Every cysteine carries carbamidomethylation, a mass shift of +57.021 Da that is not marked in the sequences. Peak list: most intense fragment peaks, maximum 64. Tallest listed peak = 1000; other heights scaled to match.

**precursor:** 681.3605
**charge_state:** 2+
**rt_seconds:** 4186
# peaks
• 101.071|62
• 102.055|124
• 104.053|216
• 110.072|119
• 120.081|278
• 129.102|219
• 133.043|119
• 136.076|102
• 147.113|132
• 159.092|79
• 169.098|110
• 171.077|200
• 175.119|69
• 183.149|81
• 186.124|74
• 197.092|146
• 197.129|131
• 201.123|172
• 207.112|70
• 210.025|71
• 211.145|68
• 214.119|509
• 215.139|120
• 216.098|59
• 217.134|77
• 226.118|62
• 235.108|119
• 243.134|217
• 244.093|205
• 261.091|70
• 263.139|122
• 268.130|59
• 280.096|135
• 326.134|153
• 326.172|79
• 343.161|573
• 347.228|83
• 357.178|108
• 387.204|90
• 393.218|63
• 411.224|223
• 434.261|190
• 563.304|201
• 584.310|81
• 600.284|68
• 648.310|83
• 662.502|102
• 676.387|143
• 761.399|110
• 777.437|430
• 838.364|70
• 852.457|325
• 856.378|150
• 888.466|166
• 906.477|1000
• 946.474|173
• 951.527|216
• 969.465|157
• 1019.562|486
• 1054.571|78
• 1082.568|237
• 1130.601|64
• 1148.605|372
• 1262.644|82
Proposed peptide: VNEIETIESSLK 0.99
Mods: none; Elemental formula: C58H100N14O23; Theoretical neutral mass: 1360.7086 Da; Intensity explained: 57%; Bond coverage: 10 of 11; Protein match: Utrophin (UTRN, P46939); Residues the ladder does not order: S10-L11
Labelled peaks:
* 102.06 = imm(E)
* 129.10 = y1-18
* 147.11 = y1
* 186.12 = a2
* 197.09 = b2-17
* 197.13 = TI-18 internal
* 201.12 = SL internal
* 214.12 = b2
* 215.14 = TI internal
* 216.10 = NE-28 internal
* 243.13 = EI internal
* 244.09 = NE internal
* 326.13 = b3-17
* 343.16 = b3
* 347.23 = y3
* 357.18 = NEI internal
* 434.26 = y4
* 563.30 = y5
* 676.39 = y6
* 777.44 = y7
* 888.47 = y8-18
* 906.48 = y8
* 1019.56 = y9
* 1130.60 = y10-18
* 1148.61 = y10
* 1262.64 = y11

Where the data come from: In terms of species, the sample is from Homo sapiens. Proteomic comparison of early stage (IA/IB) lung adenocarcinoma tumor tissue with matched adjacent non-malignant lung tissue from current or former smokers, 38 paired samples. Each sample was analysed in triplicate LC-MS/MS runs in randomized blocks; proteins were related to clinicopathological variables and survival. Sample conditions: material: lung tissue; clinical group: lung adenocarcinoma tumor; method: nanoLC-MS/MS, Q Exactive Plus, data-dependent, label-free. Precursors were fragmented using HCD.